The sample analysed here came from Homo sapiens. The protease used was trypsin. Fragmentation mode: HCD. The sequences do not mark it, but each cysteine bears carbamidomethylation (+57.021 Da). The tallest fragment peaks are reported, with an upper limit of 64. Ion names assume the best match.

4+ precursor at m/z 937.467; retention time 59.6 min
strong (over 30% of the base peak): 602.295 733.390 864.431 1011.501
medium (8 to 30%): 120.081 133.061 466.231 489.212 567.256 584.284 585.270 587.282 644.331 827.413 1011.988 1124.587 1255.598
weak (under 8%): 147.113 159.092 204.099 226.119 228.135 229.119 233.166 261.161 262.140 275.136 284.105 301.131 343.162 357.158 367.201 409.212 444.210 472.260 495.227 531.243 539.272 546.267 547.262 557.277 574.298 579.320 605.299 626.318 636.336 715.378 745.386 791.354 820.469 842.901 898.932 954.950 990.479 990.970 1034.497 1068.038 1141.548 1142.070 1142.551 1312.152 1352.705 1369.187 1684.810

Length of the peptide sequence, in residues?
35 amino acid residues.

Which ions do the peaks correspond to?
y1 (147.113), y2 (262.140), y3 (409.212), y4 (466.231), y5 (579.320), y6 (636.336), y7 (733.390), y7²⁺ (367.201), y8 (864.431), y9 (1011.501), y10 (1124.587), y12 (1352.705), b4 (489.212), b5 (602.295), b7 (827.413), b18²⁺ (990.479), b22²⁺ (1141.548), b24²⁺ (1255.598), b25²⁺ (1312.152), y7-H2O (715.378), b3-H2O (357.158), b5-H2O (584.284), b5-NH3 (585.270), a5 (574.298), internal-PQ (226.119), internal-NI (228.135), internal-LD (229.119), internal-IF-CO (233.166), internal-IF (261.161), internal-WN (301.131), internal-GGLD (343.162), internal-PGLGF (472.260), internal-PGLGFD (587.282), imm F (120.081), imm W (159.092)

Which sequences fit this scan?
TSWNIPQPGEGDVREEALSTGGLDLIFMPGLGFDK (0.99)

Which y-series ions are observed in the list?
y1, y2, y3, y4, y5, y6, y7, y8, y9, y10 and y12.

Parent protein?
5-formyltetrahydrofolate cyclo-ligase (MTHFS, P49914), residues 107 to 141.